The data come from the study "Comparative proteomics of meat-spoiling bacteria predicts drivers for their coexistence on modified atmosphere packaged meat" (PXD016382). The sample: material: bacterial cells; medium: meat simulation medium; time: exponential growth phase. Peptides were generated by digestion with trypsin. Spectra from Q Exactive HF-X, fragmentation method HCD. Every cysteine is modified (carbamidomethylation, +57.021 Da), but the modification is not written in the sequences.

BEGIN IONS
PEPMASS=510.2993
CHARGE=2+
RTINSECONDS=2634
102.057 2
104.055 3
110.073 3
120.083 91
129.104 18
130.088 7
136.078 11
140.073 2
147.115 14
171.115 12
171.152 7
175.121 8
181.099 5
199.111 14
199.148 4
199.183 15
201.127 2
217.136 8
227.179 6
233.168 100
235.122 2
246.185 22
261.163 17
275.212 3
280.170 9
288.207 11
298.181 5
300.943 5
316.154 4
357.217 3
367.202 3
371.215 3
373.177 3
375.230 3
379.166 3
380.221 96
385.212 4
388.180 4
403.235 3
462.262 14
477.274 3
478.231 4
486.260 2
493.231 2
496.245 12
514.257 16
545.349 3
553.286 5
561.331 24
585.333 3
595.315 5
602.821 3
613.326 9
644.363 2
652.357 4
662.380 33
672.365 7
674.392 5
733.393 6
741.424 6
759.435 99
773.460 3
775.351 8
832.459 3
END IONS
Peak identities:
233.168 a2
759.435 y7
380.221 y7²⁺
120.083 Imm-F
662.380 y6
561.331 y5
246.185 y2
129.104 y1-H2O
261.163 b2
514.257 int. PTVSE
147.115 y1
462.262 y4
199.111 int. PT
171.115 int. PT-CO
280.170 int. PTV-H2O
613.326 int. PTVSEV
130.088 y1-NH3
741.424 y7-H2O
181.099 int. PT-H2O
298.181 int. PTV
385.212 int. PTVS
316.154 int. VSE
357.217 y3-H2O
375.230 y3
371.215 y7-H2O²⁺
644.363 y6-H2O
102.057 Imm-E
201.127 int. TV
Best hit: FLPTVSEVK - 0.99
Elemental formula: C48H78N10O14
Explained intensity: 78%
Bond coverage: 7 of 8
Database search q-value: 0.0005
Taxon: Carnobacterium maltaromaticum